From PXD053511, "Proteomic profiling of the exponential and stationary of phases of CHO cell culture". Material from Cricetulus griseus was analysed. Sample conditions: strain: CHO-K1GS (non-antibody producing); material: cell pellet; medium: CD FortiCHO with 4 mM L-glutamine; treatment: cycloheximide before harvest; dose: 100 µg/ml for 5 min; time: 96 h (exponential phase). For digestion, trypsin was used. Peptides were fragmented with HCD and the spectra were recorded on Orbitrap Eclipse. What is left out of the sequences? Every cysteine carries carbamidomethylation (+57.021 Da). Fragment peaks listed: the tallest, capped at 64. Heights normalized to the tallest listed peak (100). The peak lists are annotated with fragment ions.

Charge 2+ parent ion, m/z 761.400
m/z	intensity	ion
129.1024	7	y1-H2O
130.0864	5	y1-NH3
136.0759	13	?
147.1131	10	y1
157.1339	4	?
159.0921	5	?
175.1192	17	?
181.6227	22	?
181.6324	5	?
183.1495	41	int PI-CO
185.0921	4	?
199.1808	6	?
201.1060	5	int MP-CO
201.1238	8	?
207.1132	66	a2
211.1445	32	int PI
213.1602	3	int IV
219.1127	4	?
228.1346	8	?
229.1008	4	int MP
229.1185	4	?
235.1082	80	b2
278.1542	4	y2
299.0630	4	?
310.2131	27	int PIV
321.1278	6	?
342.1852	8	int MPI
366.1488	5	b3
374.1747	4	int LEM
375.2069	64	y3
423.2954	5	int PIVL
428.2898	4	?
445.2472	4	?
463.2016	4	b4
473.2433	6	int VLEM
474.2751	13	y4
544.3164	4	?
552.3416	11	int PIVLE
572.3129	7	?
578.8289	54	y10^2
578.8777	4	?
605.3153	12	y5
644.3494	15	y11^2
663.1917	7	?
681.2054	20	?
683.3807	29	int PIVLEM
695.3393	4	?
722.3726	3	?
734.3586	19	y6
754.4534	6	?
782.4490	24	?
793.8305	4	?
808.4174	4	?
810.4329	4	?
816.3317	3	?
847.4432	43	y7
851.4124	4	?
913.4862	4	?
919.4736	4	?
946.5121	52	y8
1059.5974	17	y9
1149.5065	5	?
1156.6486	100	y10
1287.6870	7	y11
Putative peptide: SFMPIVLEMVPMK
Match confidence: 99%
Modified residues: none | Calculated monoisotopic mass: 1520.7805 Da | Share of listed intensity explained: 77% | Cleavages seen: 11 of 12 | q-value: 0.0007 | Organism: Cricetulus griseus | Precursor neutral mass: 1520.785 Da | Cleavage: one end was not made by the enzyme | Order not fixed by the main ion series: S1-F2